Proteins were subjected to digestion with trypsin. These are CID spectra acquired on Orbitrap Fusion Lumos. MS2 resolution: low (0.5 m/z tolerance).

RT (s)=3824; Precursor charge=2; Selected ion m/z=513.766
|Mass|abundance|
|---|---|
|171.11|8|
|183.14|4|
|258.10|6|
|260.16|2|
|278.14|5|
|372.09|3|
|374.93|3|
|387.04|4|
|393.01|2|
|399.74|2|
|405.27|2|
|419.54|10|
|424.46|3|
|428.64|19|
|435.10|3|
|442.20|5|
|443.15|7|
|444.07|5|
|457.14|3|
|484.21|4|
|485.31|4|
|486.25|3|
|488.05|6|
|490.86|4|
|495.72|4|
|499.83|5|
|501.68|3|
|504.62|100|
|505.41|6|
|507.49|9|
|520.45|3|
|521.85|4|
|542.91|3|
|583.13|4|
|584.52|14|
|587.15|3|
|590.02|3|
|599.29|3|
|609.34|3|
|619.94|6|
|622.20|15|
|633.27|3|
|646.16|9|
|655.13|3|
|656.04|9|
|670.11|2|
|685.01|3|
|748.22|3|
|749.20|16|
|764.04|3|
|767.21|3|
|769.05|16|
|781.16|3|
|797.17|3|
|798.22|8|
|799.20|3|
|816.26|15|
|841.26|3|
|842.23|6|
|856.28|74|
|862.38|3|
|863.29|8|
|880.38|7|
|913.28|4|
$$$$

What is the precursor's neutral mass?
First m/z − 1.00728, then × 2: 1025.517 Da.

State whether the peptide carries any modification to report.
None.

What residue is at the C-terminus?
Lysine (K)

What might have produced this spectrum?
GLSFDNFVK (prob. 0.99)

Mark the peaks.
171.11 b(2), 258.10 b(3), 405.27 b(4), 428.64 y(7)²⁺, 504.62 parent-H2O²⁺, 507.49 y(4), 622.20 y(5), 769.05 y(6), 856.28 y(7), 862.38 b(8)-H2O, 863.29 b(8)-NH3, 880.38 b(8)